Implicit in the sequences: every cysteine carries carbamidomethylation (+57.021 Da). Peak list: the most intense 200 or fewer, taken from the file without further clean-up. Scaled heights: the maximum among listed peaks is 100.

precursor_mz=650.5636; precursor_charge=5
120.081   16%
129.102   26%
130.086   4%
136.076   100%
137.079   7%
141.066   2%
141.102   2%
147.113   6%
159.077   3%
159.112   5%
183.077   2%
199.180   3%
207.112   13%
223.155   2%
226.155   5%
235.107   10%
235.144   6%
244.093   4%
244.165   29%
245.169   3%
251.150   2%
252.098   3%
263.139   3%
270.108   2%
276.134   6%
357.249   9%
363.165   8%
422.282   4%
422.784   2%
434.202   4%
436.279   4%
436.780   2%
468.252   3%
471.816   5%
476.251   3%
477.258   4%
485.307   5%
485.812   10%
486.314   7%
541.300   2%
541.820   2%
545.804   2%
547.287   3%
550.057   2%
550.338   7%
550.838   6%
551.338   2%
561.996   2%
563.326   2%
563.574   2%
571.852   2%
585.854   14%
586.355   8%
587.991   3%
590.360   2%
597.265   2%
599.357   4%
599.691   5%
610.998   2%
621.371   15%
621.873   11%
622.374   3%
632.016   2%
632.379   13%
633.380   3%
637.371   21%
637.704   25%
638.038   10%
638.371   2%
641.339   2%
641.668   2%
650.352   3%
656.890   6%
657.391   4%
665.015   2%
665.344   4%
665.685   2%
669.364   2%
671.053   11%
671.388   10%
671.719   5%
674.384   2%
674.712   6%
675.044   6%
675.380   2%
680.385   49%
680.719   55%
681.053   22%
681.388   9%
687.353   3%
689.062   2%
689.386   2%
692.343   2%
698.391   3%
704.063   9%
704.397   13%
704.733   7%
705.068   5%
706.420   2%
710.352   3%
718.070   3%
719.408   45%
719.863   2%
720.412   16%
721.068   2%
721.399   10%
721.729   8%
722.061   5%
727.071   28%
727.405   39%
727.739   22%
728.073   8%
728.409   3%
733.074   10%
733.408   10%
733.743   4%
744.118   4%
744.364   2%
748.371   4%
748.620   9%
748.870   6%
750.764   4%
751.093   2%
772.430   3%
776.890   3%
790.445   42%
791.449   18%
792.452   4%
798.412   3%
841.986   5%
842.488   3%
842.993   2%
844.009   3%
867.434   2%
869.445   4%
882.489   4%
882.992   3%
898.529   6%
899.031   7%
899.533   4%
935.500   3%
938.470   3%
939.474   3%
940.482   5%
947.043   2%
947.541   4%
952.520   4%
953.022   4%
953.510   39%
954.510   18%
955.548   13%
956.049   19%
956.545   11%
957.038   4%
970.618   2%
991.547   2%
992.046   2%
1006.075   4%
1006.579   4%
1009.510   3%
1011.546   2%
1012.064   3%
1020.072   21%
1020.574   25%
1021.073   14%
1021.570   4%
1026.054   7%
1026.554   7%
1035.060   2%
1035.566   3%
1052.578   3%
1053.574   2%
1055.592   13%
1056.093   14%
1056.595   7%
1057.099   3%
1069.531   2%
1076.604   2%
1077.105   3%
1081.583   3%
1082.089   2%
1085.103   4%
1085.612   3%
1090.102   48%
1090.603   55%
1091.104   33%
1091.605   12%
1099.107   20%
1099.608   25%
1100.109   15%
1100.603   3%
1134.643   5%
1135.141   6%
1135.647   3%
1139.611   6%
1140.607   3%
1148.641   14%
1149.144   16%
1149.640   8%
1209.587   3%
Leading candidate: KFVIRNIVEAAAVRDINEASVYASFQLPK
Probability: 0.99
Lower-ranked matches: none
Elemental formula: C148H238N40O42 | Theoretical neutral mass: 3247.7717 Da | Intensity explained: 76% | Bond coverage: 21 of 28 | Species: Trichoplusia ni | Observed mass: 3247.782 Da | Residues whose order the peaks leave open: K1-I7, R14-D15
Interpreted peaks: 120.081 (immonium F) | 129.102 (y1-H2O) | 130.086 (y1-NH3) | 136.076 (immonium Y) | 137.079 (immonium Y 13C) | 141.066 (internal AS-H2O) | 147.113 (y1) | 159.077 (internal AS) | 207.112 (internal YA-CO) | 226.155 (y2-H2O) | 235.107 (internal YA) | 235.144 (internal VY-CO) | 244.093 (internal NE) | 244.165 (y2) | 245.169 (y2 13C) | 263.139 (internal VY) | 276.134 (internal FQ) | 357.249 (y3) | 363.165 (internal SFQ) | 434.202 (internal ASFQ) | 436.279 (b7++) | 436.780 (b7++ 13C) | 468.252 (y8-H2O++) | 476.251 (internal SFQL) | 477.258 (y8++) | 485.307 (y4) | 485.812 (b8++) | 486.314 (b8++ 13C) | 541.820 (b9-NH3++) | 550.338 (b9++) | 550.838 (b9++ 13C) | 551.338 (b9++ 13C2) | 585.854 (b10++) | 586.355 (b10++ 13C) | 599.357 (b16+++) | 599.691 (b16+++ 13C) | 621.371 (b11++) | 621.873 (b11++ 13C) | 622.374 (b11++ 13C2) | 632.379 (y5) | 633.380 (y5 13C) | 637.371 (b17+++) | 637.704 (b17+++ 13C) | 638.038 (b17+++ 13C2) | 638.371 (b17+++ 13C3) | 656.890 (b12++) | 657.391 (b12++ 13C) | 680.385 (b18+++) | 680.719 (b18+++ 13C) | 681.053 (b18+++ 13C2) | 681.388 (b18+++ 13C3) | 704.063 (b19+++) | 704.397 (b19+++ 13C) | 704.733 (b19+++ 13C2) | 705.068 (b19+++ 13C3) | 706.420 (b13++) | 719.408 (y6) | 720.412 (y6 13C) | 733.074 (b20+++) | 733.408 (b20+++ 13C) | 733.743 (b20+++ 13C2) | 772.430 (y7-H2O) | 790.445 (y7) | 791.449 (y7 13C) | 792.452 (y7 13C2) | 841.986 (b15++) | 842.488 (b15++ 13C) | 842.993 (b15++ 13C2) | 898.529 (b16++) | 899.031 (b16++ 13C) | 899.533 (b16++ 13C2) | 935.500 (y8-H2O) | 947.043 (b17-NH3++) | 947.541 (b17-NH3++ 13C) | 953.510 (y8) | 954.510 (y8 13C) | 955.548 (b17++) | 956.049 (b17++ 13C) | 956.545 (b17++ 13C2) | 957.038 (b17++ 13C3) | 970.618 (b8) | 1020.072 (b18++) | 1020.574 (b18++ 13C) | 1021.073 (b18++ 13C2) | 1021.570 (b18++ 13C3) | 1052.578 (y9) | 1053.574 (y9 13C) | 1055.592 (b19++) | 1056.093 (b19++ 13C) | 1056.595 (b19++ 13C2) | 1057.099 (b19++ 13C3) | 1090.102 (b20-H2O++) | 1090.603 (b20-H2O++ 13C) | 1091.104 (b20-H2O++ 13C2) | 1091.605 (b20-H2O++ 13C3) | 1099.107 (b20++) | 1099.608 (b20++ 13C) | 1100.109 (b20++ 13C2) | 1100.603 (b20++ 13C3) | 1139.611 (y10) | 1140.607 (y10 13C) | 1148.641 (b21++) | 1149.144 (b21++ 13C) | 1149.640 (b21++ 13C2)

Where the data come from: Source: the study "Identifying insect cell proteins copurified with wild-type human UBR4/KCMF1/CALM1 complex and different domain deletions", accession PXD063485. The specimen is from Trichoplusia ni. Sample details: strain: High Five cells; material: purified recombinant human UBR4/KCMF1/CALM1 complex with copurified insect proteins; extract: HisTrap affinity and size-exclusion purification. Digested with trypsin. Run on Orbitrap Exploris 480, fragmented with HCD.